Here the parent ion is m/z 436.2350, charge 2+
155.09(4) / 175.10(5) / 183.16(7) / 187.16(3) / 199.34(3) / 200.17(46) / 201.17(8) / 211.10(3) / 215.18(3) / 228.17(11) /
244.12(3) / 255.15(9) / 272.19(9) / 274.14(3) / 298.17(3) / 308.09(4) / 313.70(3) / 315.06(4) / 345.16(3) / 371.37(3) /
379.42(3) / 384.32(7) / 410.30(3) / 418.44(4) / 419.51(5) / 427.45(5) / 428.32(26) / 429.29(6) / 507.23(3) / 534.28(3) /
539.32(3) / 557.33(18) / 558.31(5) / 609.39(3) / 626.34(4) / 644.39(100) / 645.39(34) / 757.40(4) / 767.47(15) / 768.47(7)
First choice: NLSEGVPR
ID confidence: firm
Close rivals: none close
Elemental formula: C36H62N12O13
Theoretical neutral mass: 870.4559 Da
Explained intensity: 74%
Backbone bonds with an ion: 7 of 7
Stretches of unproven order: none
Identified fragments:
  175.10 y1
  200.17 a2
  211.10 b2-NH3
  228.17 b2
  255.15 y2-NH3
  272.19 y2
  298.17 b3-NH3
  371.37 y3
  410.30 y4-H2O
  428.32 y4
  429.29 y4 iso1
  539.32 y5-H2O
  557.33 y5
  558.31 y5 iso1
  626.34 y6-H2O
  644.39 y6
  645.39 y6 iso1
  757.40 y7

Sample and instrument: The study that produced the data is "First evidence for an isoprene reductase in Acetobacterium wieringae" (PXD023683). Enzyme used for proteolysis: trypsin. Peptides were fragmented with HCD and the spectra were recorded on Orbitrap Fusion Lumos. Fragment masses are of low resolution, good to about 0.5 m/z.